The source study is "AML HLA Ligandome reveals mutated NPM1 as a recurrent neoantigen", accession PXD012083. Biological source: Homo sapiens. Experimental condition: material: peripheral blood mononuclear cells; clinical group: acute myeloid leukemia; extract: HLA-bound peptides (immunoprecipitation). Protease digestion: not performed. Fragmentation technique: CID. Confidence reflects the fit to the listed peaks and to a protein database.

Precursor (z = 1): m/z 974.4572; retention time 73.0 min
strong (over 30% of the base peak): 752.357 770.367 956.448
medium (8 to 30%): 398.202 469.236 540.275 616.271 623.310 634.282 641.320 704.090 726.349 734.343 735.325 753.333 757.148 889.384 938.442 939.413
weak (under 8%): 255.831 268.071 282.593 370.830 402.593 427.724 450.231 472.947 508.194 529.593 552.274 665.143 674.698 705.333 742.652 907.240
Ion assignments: internal PTAQ = 398.202; b(5) = 469.236; b(6) = 540.275; y(5)-H2O = 616.271; b(7)-H2O = 623.310; y(5) = 634.282; b(7) = 641.320; y(6) = 705.333; b(8)-H2O = 752.357; b(8)-NH3 = 753.333; b(8) = 770.367; prec-H2O = 956.448
Sequence: APTAQATEW, 99%
Elemental formula: C43H63N11O15 | Precursor mass error: -0.6 ppm | Matched intensity: 65% | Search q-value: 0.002 | Stretches of unproven order: A1-T3